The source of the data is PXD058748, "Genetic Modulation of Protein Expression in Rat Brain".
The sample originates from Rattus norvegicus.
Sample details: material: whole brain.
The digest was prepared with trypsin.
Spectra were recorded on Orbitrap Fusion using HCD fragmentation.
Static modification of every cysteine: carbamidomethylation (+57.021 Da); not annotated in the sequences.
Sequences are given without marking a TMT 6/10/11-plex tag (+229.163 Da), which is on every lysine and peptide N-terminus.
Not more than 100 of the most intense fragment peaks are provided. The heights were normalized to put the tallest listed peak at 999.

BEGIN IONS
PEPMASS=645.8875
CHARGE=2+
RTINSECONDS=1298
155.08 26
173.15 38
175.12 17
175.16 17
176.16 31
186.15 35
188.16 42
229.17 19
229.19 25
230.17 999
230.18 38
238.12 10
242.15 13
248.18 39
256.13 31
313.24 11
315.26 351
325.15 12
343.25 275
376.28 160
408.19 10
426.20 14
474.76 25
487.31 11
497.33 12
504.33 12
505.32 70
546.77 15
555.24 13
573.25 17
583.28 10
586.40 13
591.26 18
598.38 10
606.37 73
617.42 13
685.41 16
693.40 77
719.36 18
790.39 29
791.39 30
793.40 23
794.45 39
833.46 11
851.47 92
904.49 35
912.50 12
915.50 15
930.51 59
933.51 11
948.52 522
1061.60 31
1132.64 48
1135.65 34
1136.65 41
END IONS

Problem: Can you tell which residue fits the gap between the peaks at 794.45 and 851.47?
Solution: It works out to 57.02, which fits glycine (G) (residue mass 57.02).

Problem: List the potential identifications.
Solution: LPGTSTEK
Match confidence: very strong

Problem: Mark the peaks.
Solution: 230.17 intact tag, 948.52 y7, 315.26 a1, 343.25 b1, 376.28 y1, 851.47 y6, 693.40 y4, 606.37 y3, 505.32 y2, 930.51 y7-H2O, 794.45 y5, 256.13 internal PGT, 155.08 internal PG, 474.76 y7++, 573.25 internal PGTSTE, 685.41 b5, 915.50 b7, 497.33 b3, 833.46 y6-H2O, 487.31 y2-H2O, 238.12 internal PGT-H2O, 598.38 b4

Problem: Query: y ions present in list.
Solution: y1, y2, y3, y4, y5, y6 and y7.

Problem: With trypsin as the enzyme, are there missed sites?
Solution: No missed sites.